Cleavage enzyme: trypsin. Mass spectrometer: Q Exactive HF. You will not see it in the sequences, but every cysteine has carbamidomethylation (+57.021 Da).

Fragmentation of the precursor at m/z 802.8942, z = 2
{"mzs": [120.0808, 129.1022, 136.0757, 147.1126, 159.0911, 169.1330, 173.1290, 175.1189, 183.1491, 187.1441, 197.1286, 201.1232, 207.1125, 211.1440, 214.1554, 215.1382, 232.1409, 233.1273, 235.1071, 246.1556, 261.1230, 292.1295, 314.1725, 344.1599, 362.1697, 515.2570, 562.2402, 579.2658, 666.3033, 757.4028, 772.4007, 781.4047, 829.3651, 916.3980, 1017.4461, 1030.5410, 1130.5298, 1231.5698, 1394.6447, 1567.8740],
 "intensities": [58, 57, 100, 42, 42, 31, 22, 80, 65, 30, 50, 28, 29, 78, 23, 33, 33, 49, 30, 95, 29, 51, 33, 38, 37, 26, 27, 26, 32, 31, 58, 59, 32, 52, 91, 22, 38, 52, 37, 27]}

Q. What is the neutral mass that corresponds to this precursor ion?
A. Neutral mass: 1603.774 Da; formula: (m/z − 1.00728) × 2.

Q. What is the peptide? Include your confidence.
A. {"LPYTLTSYSPCFR": "99%"}

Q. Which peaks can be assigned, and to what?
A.
136.0757 Y immonium
1017.4461 y8
175.1189 y1
211.1440 b2
183.1491 a2
120.0808 F immonium
916.3980 y7
1231.5698 y10
197.1286 int TL-H2O
233.1273 int PY-CO
1130.5298 y9
344.1599 int PYT-H2O
362.1697 int PYT
1394.6447 y11
215.1382 int TL
666.3033 y5
829.3651 y6
187.1441 int TL-CO
261.1230 int PY
562.2402 y4-NH3
579.2658 y4